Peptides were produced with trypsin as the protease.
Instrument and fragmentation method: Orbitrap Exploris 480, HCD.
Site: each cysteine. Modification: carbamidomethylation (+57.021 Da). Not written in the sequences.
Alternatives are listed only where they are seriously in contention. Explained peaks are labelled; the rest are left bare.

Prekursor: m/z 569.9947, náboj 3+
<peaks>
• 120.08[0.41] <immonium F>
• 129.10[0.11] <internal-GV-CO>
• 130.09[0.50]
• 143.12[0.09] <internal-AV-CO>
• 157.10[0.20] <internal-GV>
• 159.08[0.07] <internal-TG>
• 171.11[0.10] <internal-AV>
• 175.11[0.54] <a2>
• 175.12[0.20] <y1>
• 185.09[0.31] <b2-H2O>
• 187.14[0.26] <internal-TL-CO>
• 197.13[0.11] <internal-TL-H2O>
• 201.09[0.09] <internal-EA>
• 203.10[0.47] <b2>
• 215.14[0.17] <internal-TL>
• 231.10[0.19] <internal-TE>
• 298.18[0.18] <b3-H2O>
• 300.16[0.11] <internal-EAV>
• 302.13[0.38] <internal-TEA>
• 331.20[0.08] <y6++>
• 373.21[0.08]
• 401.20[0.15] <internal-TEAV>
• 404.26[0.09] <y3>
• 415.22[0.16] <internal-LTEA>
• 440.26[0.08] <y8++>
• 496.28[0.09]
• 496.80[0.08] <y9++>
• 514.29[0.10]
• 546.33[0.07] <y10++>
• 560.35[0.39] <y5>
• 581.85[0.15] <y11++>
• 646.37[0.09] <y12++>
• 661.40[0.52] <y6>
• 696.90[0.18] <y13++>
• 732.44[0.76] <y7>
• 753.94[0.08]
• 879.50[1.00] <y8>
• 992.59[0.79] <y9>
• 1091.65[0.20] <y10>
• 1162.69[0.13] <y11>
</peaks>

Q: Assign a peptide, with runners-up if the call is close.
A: TTLTEAVLFATGVTKR 0.99

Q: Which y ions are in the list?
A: y1, y3, y5, y6, y7, y8, y9, y10, y11, y12 and y13.

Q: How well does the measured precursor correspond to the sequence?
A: We calculate m/z 569.9928, so the error is +3.3 ppm.

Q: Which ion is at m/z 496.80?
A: Ion: y9++. m/z: 496.80. Corresponds to the last 9 residues (LFATGVTKR), charge 2+.